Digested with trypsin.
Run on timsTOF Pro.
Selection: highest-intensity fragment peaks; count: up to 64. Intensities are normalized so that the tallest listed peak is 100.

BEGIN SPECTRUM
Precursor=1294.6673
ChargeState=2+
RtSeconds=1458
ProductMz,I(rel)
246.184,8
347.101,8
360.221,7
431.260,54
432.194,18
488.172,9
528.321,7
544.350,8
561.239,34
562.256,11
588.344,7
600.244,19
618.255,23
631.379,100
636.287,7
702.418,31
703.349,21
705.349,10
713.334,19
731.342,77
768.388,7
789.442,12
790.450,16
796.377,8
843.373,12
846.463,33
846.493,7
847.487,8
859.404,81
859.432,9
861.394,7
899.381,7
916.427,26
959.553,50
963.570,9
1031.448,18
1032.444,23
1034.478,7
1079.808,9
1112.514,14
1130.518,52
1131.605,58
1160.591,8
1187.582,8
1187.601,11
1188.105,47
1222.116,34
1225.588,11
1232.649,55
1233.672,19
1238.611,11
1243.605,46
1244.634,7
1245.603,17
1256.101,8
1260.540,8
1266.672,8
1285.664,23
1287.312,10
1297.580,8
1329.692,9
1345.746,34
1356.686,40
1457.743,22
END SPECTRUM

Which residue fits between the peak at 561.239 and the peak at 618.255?
The residue matching the gap of 57.016 is glycine (G), residue mass 57.021.

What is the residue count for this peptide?
A total of 26 residues.

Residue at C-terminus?
Residue: lysine (K).

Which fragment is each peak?
246.18  y2
360.22  y3
431.26  y4
544.35  y5
631.38  y6
702.42  y7
789.44  y8
846.46  y9
959.55  y10
1131.61  y12
1232.65  y13
1345.75  y14
1187.60  y24^2
432.19  b4
561.24  b5
618.26  b6
731.34  b7
859.40  b8
916.43  b9
1031.45  b10
1130.52  b11
1243.61  b12
1356.69  b13
1457.74  b14
600.24  b6-H2O
713.33  b7-H2O
899.38  b9-NH3
1112.51  b11-H2O
1225.59  b12-H2O
703.35  a7
1285.66  parent-H2O^2
347.10  internal-GC[+57.0215]E

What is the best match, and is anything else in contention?
LTGC[+57.0215]EGIQGDVIITGDLGSASIANVK
Confidence: 0.99

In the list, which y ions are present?
y2, y3, y4, y5, y6, y7, y8, y9, y10, y12, y13, y14 and y24.

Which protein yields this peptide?
Cell wall protein ECM33 (BOH78_2174, A0A099P168, Pichia kudriavzevii), residues 61 to 86.

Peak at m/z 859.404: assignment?
Identity of m/z 859.404: b8 - the first 8 residues (LTGCEGIQ), charge 1+.

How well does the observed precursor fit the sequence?
The m/z should be 1294.6654 in theory, so the error is +1.4 ppm.